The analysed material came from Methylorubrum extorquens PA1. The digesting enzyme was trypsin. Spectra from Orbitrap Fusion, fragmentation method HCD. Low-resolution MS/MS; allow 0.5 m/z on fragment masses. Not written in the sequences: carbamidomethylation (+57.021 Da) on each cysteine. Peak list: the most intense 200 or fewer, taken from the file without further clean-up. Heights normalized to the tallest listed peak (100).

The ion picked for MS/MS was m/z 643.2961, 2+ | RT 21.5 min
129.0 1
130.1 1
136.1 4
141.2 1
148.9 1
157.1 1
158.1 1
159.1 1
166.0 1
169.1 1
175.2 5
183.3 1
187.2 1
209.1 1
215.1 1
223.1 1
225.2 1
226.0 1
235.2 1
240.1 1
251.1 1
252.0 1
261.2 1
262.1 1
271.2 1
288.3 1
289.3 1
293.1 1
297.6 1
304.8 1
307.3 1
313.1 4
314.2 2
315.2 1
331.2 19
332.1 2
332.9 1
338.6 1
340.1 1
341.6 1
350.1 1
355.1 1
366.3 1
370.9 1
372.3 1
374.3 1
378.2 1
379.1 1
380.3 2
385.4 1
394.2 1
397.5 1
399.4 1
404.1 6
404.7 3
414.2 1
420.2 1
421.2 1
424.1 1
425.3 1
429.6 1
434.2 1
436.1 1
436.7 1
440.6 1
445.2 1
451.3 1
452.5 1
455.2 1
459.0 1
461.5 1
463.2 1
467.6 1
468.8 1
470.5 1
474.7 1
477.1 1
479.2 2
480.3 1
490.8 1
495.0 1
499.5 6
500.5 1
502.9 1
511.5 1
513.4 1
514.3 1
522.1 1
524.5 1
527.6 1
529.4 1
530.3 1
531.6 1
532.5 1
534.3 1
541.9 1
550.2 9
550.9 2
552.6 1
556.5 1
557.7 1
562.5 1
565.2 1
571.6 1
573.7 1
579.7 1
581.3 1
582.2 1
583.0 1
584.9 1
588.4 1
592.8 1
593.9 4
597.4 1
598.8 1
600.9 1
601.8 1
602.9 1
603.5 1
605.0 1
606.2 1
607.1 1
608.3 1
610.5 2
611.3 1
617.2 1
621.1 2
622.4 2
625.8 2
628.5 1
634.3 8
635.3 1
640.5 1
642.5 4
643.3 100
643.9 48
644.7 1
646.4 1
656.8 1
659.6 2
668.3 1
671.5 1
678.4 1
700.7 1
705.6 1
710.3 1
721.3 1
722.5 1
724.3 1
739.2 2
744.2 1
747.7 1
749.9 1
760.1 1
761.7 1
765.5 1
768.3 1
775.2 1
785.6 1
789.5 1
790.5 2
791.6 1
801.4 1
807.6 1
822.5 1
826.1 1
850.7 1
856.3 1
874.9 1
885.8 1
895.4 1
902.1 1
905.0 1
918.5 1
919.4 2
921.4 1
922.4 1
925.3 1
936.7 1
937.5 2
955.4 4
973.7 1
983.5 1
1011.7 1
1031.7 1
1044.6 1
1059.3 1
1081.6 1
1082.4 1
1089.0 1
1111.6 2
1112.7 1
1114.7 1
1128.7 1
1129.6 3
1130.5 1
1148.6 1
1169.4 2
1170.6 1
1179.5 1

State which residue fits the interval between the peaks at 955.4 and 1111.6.
The peaks are 156.2 apart, matching arginine (R) with residue mass 156.1.

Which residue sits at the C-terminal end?
Arginine (R).

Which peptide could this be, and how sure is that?
VSYEMETDRR
Assignment confidence: firm
Alternatives: none

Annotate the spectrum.
136.1 = Imm-Y, 159.1 = a2+, 175.2 = y1+, 187.2 = b2+, 313.1 = y2-H2O+, 331.2 = y2+, 350.1 = b3+, 404.1 = y6++, 451.3 = a4+, 479.2 = b4+, 480.3 = b4+ M+1, 550.2 = y8++, 593.9 = y9++, 634.3 = p-H2O++, 721.3 = b6-H2O+, 739.2 = b6+, 919.4 = y7-NH3+, 955.4 = b8+, 1111.6 = b9+, 1112.7 = b9+ M+1

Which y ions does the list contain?
y1, y2, y6, y8 and y9.

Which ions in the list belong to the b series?
b2, b3, b4, b6, b8 and b9.

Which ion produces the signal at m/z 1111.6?
The peak at m/z 1111.6 belongs to b9+, i.e. the first 9 residues (VSYEMETDR), charge 1+.